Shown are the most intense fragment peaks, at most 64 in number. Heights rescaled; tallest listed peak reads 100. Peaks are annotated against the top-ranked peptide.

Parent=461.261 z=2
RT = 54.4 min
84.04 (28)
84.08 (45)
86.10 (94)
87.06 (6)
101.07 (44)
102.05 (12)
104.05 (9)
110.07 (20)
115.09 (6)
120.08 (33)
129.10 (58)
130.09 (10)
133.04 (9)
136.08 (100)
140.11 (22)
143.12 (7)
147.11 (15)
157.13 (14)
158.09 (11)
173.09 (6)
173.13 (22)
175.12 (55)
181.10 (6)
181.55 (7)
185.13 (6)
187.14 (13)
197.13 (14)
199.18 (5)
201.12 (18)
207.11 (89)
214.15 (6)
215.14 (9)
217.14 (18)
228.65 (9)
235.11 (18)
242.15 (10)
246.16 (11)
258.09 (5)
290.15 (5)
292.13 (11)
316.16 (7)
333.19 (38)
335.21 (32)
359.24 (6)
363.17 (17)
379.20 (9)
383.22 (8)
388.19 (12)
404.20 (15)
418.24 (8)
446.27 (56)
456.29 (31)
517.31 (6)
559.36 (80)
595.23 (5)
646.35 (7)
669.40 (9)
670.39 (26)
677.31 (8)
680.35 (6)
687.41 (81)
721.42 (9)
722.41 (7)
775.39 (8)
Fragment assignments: 175.12 = y1 +R, 246.16 = y2 +A, 333.19 = y3 +S, 446.27 = y4 +L, 559.36 = y5 +L, 687.41 = y6 +Q, 235.11 = b2 +AY, 363.17 = b3 +Q, 158.09 = y1-NH3, 316.16 = y3-NH3, 669.40 = y6-H2O, 670.39 = y6-NH3, 335.21 = y6-H2O++, 207.11 = a2, 173.13 = int(LS-CO), 201.12 = int(LS), 214.15 = int(QL-CO), 242.15 = int(QL), 292.13 = int(YQ), 84.04 = imm(Q-NH3), 86.10 = imm(L/I), 101.07 = imm(Q), 136.08 = imm(Y)
Proposed sequence: AYQLLSAR
Confidence: confident
Modifications: none | Elemental formula: C41H68N12O12 | Monoisotopic mass: 920.5080 Da | Cleavages seen: 6 of 7 | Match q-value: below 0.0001 | From protein: Solute carrier family 52, riboflavin transporter, member 2 (SLC52A2, Q9HAB3) | Protein positions: 268-275 | Observed mass: 920.507 Da | Stretches of unproven order: A1-Y2

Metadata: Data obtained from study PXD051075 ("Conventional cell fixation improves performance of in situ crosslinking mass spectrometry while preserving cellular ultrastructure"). Organisms in this study: Escherichia coli and Homo sapiens. Digest: trypsin. Run on Orbitrap Eclipse, fragmented with HCD.